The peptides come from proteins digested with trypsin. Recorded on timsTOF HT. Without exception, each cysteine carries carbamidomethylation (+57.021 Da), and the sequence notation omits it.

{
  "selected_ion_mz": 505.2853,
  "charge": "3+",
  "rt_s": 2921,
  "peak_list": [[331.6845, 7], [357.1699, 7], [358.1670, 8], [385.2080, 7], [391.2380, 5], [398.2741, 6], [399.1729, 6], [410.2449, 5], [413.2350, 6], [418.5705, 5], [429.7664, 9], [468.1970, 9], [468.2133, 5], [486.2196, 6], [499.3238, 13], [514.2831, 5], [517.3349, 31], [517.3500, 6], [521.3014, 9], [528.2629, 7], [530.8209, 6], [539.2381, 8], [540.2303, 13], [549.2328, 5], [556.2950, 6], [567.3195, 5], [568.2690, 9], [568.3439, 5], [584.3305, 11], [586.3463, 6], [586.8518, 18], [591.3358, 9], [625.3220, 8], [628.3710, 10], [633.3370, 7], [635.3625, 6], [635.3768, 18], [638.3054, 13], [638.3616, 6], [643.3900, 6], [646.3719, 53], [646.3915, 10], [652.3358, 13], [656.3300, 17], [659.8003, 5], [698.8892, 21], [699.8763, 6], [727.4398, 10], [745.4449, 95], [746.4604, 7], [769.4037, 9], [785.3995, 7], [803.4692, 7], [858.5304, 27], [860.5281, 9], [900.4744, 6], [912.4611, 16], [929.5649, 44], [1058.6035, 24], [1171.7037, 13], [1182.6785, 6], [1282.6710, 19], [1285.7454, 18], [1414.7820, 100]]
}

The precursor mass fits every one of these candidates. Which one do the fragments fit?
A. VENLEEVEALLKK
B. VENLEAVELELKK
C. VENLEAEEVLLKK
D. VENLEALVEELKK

It is D, VENLEALVEELKK. Matched fragment ions of the b and y series: 6 for A, 10 for B, 9 for C and 13 for D.

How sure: near certain
Ion assignments: {"y12": 1414.7820, "y6": 745.4449, "y5": 646.3719, "y8": 929.5649, "y4": 517.3349, "y7": 858.5304, "y9": 1058.6035, "y12-H2O++": 698.8892, "y11": 1285.7454, "b6": 656.3300, "b6-H2O": 638.3054, "y10": 1171.7037, "y4-H2O": 499.3238, "y6-H2O": 727.4398, "y5-H2O": 628.3710, "b7": 769.4037, "y7++": 429.7664, "y9-NH3++": 521.3014, "b5-NH3": 568.2690, "internal ENLE": 486.2196, "y10++": 586.3463, "y10+++": 391.2380}